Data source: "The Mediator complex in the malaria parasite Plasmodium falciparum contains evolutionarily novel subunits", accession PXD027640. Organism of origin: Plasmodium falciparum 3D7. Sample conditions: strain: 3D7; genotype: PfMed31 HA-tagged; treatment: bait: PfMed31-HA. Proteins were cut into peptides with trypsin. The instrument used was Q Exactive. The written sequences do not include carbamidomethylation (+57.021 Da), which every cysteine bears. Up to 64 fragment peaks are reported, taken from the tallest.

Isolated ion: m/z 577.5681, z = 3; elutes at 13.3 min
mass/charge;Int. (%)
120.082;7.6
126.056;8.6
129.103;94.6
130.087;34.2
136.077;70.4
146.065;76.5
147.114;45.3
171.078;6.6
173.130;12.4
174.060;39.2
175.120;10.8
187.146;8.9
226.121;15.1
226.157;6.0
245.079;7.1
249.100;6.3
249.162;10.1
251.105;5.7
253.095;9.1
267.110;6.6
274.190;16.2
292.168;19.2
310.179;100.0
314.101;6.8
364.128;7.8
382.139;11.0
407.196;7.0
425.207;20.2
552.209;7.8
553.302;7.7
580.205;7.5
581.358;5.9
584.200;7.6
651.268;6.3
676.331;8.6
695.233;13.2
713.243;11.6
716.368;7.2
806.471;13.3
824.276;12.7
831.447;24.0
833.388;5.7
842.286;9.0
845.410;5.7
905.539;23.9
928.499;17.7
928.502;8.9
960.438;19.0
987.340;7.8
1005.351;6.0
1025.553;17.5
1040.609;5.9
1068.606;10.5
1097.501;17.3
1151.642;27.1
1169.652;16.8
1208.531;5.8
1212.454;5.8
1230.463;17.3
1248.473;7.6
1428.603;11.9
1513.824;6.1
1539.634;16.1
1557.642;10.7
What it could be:
  (ac)-MESDEHDEYKDYK [0.99]
Modified residues: acetylation on the N-terminus
Monoisotopic mass: 1729.6777 Da
Precursor error: +2.7 ppm
Source protein: Mediator of RNA polymerase II transcription subunit 14 (PF3D7_0709300, Q8IBZ6)
Position in protein: 2-14
Neutral mass: 1729.682 Da
Order taken from the database: S3-E5
Peaks accounted for: y_1 = 147.114 | y_2 = 310.179 | y_3 = 425.207 | y_4 = 553.302 | y_5 = 716.368 | y_6 = 845.410 | y_7 = 960.438 | y_8 = 1097.501 | y_11 = 1428.603 | y_12 = 1557.642 | b_1 = 174.060 | y_1-H2O = 129.103 | y_1-NH3 = 130.087 | y_2-H2O = 292.168 | y_3-H2O = 407.196 | y_9-H2O = 1208.531 | y_12-H2O = 1539.634 | a_1 = 146.065 | internal-DE = 245.079 | internal-EH-H2O = 249.100 | internal-HD = 253.095 | internal-EH = 267.110 | internal-DEH-H2O = 364.128 | internal-DEH = 382.139 | imm(Y) = 136.077